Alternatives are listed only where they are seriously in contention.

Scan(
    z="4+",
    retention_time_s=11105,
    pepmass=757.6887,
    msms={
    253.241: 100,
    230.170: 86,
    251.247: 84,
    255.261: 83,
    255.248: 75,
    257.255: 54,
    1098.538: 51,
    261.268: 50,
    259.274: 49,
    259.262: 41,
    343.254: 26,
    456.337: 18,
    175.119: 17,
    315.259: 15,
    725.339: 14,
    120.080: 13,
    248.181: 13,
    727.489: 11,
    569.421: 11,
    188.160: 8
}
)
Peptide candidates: {"(tmt)-LIISAIK(tmt)EDMK(tmt)PYINFMSAR": "90%"}
Calculated mass: 3026.7269 Da | Error: -0.4 ppm | Share of listed intensity explained: 32% | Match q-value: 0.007 | Neutral mass: 3026.726 Da | Stretches of unproven order: S4-A5, I6-K11, P12-I14, N15-A19
Explained peaks: F immonium (120.080); y1 (175.119); intact tag (230.170); a1 (315.259); b1 (343.254); b2 (456.337); b3 (569.421); y6 (725.339); b5 (727.489); y9 (1098.538)

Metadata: Organism(s): Mytilus galloprovincialis. Sample details: material: oocytes; multiplexed conditions: seawater control, DMSO 1.5 M, ethylene glycol 1.5 M, each cryoprotectant with flash freezing or monitored slow freezing; fraction: 8. Proteins were cut into peptides with trypsin. Acquisition instrument: LTQ Orbitrap Elite.